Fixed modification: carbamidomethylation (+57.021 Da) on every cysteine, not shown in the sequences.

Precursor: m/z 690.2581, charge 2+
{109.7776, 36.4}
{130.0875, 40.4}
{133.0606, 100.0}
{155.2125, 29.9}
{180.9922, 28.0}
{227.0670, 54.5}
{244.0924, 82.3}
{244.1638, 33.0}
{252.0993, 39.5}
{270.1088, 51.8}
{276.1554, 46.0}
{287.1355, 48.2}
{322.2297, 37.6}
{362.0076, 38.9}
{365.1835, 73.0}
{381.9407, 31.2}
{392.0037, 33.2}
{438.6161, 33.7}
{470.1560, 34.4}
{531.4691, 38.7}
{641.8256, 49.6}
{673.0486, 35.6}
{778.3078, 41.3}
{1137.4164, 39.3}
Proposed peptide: DQDQDEDEEEK 90%
Precursor mass error: +0.6 ppm; Share of listed intensity explained: 28%; Species: Mus musculus; Measured neutral mass: 1378.502 Da; Residues the ladder does not order: D1-Q2, D3-D5, E6-E9, E10-K11
Peaks accounted for:
130.0875  y1-NH3
227.0670  b2-NH3
244.0924  b2
276.1554  y2
470.1560  b4-NH3
778.3078  y6

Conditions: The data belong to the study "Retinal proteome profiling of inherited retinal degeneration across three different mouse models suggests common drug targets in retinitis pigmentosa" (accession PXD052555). The origin of the sample is Mus musculus. Conditions of this sample: material: retina; genotype: Pde6b rd10 homozygous; health: retinitis pigmentosa model; time: postnatal day 38; setting: dark rearing to postnatal day 28, then cyclic light rearing for 9 days; sex: female. Digestion: trypsin. The instrument in this experiment was Q Exactive; ions were fragmented by HCD.